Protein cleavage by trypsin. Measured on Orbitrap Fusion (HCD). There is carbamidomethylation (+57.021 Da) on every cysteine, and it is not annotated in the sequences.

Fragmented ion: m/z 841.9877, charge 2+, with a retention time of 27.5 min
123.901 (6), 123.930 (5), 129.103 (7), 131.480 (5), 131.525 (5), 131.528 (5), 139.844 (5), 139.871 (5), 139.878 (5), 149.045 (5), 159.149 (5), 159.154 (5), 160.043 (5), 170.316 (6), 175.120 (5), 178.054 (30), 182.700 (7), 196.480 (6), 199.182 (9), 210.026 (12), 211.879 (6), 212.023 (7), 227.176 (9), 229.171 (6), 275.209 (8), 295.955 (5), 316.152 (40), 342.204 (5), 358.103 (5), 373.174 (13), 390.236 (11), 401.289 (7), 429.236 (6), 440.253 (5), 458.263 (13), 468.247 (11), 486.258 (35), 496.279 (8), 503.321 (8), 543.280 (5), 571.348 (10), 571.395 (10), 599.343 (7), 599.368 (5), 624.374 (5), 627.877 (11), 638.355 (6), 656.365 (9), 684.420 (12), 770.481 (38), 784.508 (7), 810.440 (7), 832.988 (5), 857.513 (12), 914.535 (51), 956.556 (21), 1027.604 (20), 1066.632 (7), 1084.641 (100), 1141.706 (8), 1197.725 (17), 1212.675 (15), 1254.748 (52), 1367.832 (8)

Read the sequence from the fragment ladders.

The precursor ion at m/z 841.9877 carries charge 2+, so its neutral mass is 1681.961 Da.

For the y series, read from the C-terminus and start from water plus a proton (19.018):
y2 275.209: +256.191 = maybe K + K
y3 390.236: +115.027 = D
y4 503.321: +113.085 = L/I
y(n) 770.481: +267.160 = a gap of unknown composition
y(n) 857.513: +87.032 = S
y(n) 914.535: +57.022 = G
y(n) 1084.641: +170.106 = a gap consistent with A + V, or G + L/I
y(n) 1197.725: +113.084 = L/I
y(n) 1254.748: +57.023 = G
y(n) 1367.832: +113.084 = L/I
Going from the last y ion to the whole peptide (MH+): 315.14 = a gap consistent with E + W

The b series is read from the N-terminus and starts from a proton (1.007):
b(n) 316.152: +315.145 = a gap of unknown composition
b(n) 429.236: +113.084 = L/I
b(n) 486.258: +57.022 = G
b(n) 599.343: +113.085 = L/I
b(n) 656.365: +57.022 = G

The complement of y 914.535 lies 113.08 from b 656.365: L/I

From these steps alone: <315.145>LGLGLGS<267.160>LD<256.191>. L = Leu or Ile.

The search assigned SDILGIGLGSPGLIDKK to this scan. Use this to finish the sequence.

315.145 Da is SDI, whose residues add up to 315.143.
267.160 Da is PGL, whose residues add up to 267.158.
256.191 Da is KK, whose residues add up to 256.190.
Peptide mass: 1681.961 Da (calculated).

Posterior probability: 99%
Peak annotations:
| m/z | ion |
|---|---|
| 129.103 | y1-H2O |
| 199.182 | int IL-CO |
| 227.176 | int IL |
| 275.209 | y2 |
| 316.152 | b3 |
| 342.204 | int DIL |
| 390.236 | y3 |
| 429.236 | b4 |
| 458.263 | a5 |
| 468.247 | b5-H2O |
| 486.258 | b5 |
| 496.279 | int PGLID |
| 503.321 | y4 |
| 571.348 | a6 |
| 599.343 | b6 |
| 599.368 | y12++ |
| 624.374 | int PGLIDK |
| 627.877 | y13++ |
| 638.355 | b7-H2O |
| 656.365 | b7 |
| 684.420 | y14++ |
| 770.481 | y7 |
| 832.988 | precursor-H2O++ |
| 857.513 | y8 |
| 914.535 | y9 |
| 1066.632 | y11-H2O |
| 1084.641 | y11 |
| 1197.725 | y12 |
| 1254.748 | y13 |
| 1367.832 | y14 |